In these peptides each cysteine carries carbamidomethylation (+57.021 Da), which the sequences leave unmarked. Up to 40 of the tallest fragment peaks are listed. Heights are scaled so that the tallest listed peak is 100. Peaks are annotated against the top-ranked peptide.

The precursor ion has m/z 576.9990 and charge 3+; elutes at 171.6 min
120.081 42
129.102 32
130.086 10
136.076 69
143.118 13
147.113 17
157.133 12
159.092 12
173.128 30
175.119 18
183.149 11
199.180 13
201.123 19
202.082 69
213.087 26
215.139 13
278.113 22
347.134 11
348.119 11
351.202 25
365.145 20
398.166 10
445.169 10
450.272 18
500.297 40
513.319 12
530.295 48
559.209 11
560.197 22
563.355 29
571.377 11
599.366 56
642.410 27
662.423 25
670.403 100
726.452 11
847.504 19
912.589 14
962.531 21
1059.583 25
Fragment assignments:
- Imm-F, 120.081
- y1-H2O+, 129.102
- y1-NH3+, 130.086
- y1+, 147.113
- int PD, 213.087
- y3+, 351.202
- int PDGQ, 398.166
- y4+, 450.272
- b4+, 500.297
- y10++, 530.295
- y5+, 563.355
- b5+, 599.366
- a6+, 642.410
- y6+, 662.423
- b6+, 670.403
- y8+, 847.504
- y9+, 962.531
- y10+, 1059.583
Call: RPFVVAPDGQVLVGFK
How sure: firm, 99%
Lower-ranked matches: none close
Modifications: none
Chemical formula: C82H129N21O20
Theoretical neutral mass: 1727.9723 Da
Intensity explained: 57%
Backbone bonds with an ion: 10 of 15
Observed mass: 1727.975 Da
Order not shown by the fragments: R1-V4, G9-Q10, G14-F15

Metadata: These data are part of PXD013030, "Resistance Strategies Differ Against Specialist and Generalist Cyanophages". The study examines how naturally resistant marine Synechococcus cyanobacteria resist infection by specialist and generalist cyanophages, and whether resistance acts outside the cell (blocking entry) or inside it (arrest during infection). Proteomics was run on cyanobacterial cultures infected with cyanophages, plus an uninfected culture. Conditions of this sample: organism: Synechococcus; treatment: cyanophage infection. Proteins were proteolysed with trypsin. The fragmentation method was HCD, and the measurements were made on Q Exactive.